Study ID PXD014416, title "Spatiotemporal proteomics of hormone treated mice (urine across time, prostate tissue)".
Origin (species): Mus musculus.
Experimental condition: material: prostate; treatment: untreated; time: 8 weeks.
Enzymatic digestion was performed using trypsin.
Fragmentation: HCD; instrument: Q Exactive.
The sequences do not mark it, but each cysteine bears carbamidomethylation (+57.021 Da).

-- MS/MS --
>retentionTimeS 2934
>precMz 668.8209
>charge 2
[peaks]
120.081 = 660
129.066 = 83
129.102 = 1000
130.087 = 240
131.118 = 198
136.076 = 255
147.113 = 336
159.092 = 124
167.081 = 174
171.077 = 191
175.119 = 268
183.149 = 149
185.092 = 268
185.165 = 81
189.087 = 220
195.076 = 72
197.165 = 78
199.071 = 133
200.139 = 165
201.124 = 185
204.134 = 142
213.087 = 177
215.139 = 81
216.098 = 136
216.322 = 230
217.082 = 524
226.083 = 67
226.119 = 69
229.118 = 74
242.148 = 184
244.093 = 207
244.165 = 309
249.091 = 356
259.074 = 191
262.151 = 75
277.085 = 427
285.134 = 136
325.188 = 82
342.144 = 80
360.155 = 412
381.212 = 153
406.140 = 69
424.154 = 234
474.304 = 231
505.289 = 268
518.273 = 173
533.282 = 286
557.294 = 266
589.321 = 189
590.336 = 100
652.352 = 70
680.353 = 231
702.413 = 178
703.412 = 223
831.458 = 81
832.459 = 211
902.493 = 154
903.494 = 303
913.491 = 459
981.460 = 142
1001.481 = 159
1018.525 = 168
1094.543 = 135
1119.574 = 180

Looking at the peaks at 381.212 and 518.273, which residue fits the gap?
Gap: 137.061 | Match: histidine (H) | Residue mass: 137.059

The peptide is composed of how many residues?
Length: 11 residues.

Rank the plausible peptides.
M(+15.99)EFPLNAHFSK 99%

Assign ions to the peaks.
147.113 = y1+; 381.212 = y3+; 518.273 = y4+; 913.491 = y8+; 277.085 = b2+; 424.154 = b3+; 129.102 = y1-H2O+; 130.087 = y1-NH3+; 213.087 = b2-CH4SO+; 259.074 = b2-H2O+; 360.155 = b3-CH4SO+; 406.140 = b3-H2O+; 249.091 = a2+; 325.188 = int(PLN); 533.282 = int(PLNAH); 680.353 = int(PLNAHF); 120.081 = imm(F)

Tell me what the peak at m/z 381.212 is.
At m/z 381.212: y3+, corresponding to the last 3 residues (FSK), charge 1+.

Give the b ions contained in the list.
b2 and b3.

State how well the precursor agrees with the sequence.
Expected m/z 668.8214; deviation -0.7 ppm.